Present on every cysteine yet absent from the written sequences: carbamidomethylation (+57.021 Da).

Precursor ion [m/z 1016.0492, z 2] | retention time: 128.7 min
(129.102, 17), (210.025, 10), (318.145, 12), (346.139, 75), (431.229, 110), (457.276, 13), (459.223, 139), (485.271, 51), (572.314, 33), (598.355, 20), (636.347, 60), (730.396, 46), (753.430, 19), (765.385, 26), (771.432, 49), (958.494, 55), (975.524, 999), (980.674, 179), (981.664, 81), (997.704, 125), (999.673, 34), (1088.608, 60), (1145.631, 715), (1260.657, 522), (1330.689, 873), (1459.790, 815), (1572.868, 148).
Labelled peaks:
636.35  y5
765.39  y6
975.52  y8
1088.61  y9
1145.63  y10
1260.66  y11
1459.79  y13
730.40  y13²⁺
1572.87  y14
346.14  b3
459.22  b4
771.43  b7
958.49  y8-NH3
753.43  b7-H2O
318.15  a3
431.23  a4
Best candidate: (pyro)-QYALIKADGIPIENYIAR
Est. probability: 99%
Modifications: cyclisation to pyroglutamate on the N-terminus; Share of listed intensity explained: 73%; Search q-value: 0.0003; Source protein: Betaine lipid synthase (BTA1, Q6DN05); Organism: Chlamydomonas reinhardtii; Observed mass: 2030.084 Da; Residues the ladder does not order: Q1-A3, K6-A7, P11-I12, N14-R18

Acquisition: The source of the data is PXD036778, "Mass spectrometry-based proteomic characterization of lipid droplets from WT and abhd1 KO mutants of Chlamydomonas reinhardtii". Material from Chlamydomonas reinhardtii was analysed. Lipid droplets isolated by sucrose gradient flotation from French-press lysed N-starved cells, detergent and salt washed, trypsin digested, nanoLC-MS/MS on Q Exactive HF, label-free. Recorded for this sample: material: isolated lipid droplets; treatment: nitrogen starvation; genotype: wild type. Proteins were subjected to digestion with trypsin. The mass spectrometer was Q Exactive HF.